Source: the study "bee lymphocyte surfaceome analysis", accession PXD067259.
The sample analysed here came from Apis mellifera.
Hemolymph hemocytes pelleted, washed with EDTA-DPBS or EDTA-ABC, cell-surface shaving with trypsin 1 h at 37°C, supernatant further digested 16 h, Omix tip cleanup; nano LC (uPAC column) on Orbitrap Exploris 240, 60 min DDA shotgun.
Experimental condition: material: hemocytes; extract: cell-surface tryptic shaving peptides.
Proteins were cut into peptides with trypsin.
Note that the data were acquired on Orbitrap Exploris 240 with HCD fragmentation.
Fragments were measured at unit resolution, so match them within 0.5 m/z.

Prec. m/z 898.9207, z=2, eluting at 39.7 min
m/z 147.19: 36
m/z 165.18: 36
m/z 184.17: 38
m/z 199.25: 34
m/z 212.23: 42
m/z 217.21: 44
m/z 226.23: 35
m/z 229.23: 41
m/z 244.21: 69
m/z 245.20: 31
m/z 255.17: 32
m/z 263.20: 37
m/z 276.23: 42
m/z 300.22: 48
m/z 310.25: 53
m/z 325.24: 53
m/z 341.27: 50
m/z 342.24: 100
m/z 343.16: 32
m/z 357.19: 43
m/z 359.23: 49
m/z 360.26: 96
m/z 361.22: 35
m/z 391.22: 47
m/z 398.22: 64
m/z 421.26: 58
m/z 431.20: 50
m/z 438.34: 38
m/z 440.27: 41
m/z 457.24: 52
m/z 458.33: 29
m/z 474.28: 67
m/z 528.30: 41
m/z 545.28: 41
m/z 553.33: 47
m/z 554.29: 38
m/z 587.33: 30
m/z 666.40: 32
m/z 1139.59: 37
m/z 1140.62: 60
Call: NPFDAITDQELDQYK (99%)
Precursor mass error: +0.2 ppm | Share of listed intensity explained: 39% | Backbone bonds with an ion: 10 of 14 | Source protein: Uncharacterized protein LOC409713 isoform X1 (LOC409713, A0A7M7M1B6) | Observed mass: 1795.827 Da | Residues the ladder does not order: N1-P2, T7-E10
Annotated peaks: y1 = 147.19, a2 = 184.17, b2 = 212.23, y2 = 310.25, b3-H2O = 341.27, b3-NH3 = 342.24, b3 = 359.23, y3 = 438.34, b4-NH3 = 457.24, b4 = 474.28, b5-NH3 = 528.30, b5 = 545.28, y4 = 553.33, y5 = 666.40, y9 = 1139.59